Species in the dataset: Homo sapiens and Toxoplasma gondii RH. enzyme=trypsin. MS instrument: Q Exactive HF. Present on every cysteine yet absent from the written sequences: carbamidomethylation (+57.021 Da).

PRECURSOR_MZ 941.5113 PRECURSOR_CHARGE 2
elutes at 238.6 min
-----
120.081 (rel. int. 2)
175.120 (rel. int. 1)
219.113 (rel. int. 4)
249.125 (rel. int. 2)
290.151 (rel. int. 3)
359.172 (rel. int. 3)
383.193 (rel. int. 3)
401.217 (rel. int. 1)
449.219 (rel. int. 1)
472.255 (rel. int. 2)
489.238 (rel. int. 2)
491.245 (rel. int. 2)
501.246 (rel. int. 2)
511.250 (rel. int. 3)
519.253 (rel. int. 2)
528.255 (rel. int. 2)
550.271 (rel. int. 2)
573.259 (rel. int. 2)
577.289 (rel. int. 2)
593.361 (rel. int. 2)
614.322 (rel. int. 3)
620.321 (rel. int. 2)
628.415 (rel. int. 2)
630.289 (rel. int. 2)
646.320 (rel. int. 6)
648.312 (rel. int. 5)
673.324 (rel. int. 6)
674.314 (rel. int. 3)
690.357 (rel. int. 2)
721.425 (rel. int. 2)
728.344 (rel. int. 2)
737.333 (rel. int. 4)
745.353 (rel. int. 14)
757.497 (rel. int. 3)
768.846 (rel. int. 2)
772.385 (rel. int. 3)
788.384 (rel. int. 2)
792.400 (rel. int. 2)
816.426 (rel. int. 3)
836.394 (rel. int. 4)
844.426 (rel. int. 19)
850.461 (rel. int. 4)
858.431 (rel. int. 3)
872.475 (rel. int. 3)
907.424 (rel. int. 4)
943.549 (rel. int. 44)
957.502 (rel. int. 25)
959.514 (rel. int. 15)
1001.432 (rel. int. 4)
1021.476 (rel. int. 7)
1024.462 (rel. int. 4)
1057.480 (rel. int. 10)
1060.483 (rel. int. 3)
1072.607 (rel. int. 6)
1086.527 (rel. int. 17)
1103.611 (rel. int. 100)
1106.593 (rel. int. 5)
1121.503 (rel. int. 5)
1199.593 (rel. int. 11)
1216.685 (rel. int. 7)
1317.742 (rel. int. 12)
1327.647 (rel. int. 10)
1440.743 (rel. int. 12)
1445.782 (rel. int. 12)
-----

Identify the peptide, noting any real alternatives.
#1 FAAFGATLPGVEQYAVLK [0.99]

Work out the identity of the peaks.
120.081 [F immonium]; 219.113 [b2]; 290.151 [b3]; 383.193 [PGVE internal]; 511.250 [PGVEQ internal]; 593.361 [y5]; 648.312 [b7-H2O]; 674.314 [PGVEQY internal]; 721.425 [y6]; 850.461 [y7]; 1103.611 [y10]; 1216.685 [y11]; 1317.742 [y12]

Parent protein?
CCT-theta (BN1205_035610, A0A125YSE3, Toxoplasma gondii), residues 421 to 438.

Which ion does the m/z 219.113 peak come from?
mz=219.113; ion=b2; description=the first 2 residues (FA), charge 1+